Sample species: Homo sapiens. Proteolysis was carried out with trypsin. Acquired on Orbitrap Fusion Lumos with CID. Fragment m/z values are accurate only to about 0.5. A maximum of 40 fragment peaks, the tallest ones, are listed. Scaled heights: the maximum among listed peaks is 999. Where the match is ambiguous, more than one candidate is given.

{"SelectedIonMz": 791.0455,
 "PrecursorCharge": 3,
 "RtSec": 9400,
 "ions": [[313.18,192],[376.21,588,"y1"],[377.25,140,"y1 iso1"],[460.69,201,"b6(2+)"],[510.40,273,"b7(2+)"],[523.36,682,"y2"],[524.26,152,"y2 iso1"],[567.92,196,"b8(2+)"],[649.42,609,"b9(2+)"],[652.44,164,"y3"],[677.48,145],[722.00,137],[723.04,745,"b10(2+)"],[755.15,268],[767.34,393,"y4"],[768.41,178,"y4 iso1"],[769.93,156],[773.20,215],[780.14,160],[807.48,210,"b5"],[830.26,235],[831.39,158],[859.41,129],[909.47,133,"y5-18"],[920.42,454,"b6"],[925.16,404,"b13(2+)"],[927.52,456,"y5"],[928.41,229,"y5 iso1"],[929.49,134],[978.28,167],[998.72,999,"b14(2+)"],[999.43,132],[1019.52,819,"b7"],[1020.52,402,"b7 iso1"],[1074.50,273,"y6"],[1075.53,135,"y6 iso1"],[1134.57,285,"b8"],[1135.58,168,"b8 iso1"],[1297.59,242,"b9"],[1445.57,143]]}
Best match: [TMT6plex]-N[Deamidated]FDEALVDYFC[Carbamidomethyl]DEFK[TMT6plex]
Reliability: good
Calculated mass: 2370.1132 Da; Matched intensity: 80%; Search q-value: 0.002; Species: Homo sapiens; Observed mass: 2370.115 Da